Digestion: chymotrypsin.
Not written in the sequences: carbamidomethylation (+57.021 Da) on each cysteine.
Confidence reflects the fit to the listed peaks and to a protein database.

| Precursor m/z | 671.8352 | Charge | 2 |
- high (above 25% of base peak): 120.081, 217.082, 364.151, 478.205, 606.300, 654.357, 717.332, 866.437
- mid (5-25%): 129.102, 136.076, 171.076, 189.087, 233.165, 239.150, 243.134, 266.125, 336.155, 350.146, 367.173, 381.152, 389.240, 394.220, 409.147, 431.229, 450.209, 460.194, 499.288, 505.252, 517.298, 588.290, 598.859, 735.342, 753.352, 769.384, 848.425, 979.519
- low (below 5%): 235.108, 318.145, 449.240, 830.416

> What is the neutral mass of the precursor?
1341.656 Da, calculated as (m/z − 1.00728) × 2.

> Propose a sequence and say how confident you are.
TDFIPDHQKEL - secure

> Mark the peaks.
ion	m/z
immonium F	120.081
a2	189.087
b2	217.082
y2-18	243.134
int HQ	266.125
a3	336.155
int PDH	350.146
b3	364.151
int DHQ	381.152
y3	389.240
int HQK	394.220
int PDHQ	478.205
y4-18	499.288
y4	517.298
int PDHQK	606.300
y5	654.357
int PDHQKE	735.342
y6	769.384
y7-18	848.425
y7	866.437
y8	979.519

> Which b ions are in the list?
b2 and b3.

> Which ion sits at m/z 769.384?
m/z 769.384 is identified as y6, representing the last 6 residues (DHQKEL), charge 1+.

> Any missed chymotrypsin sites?
1 altogether: after F3.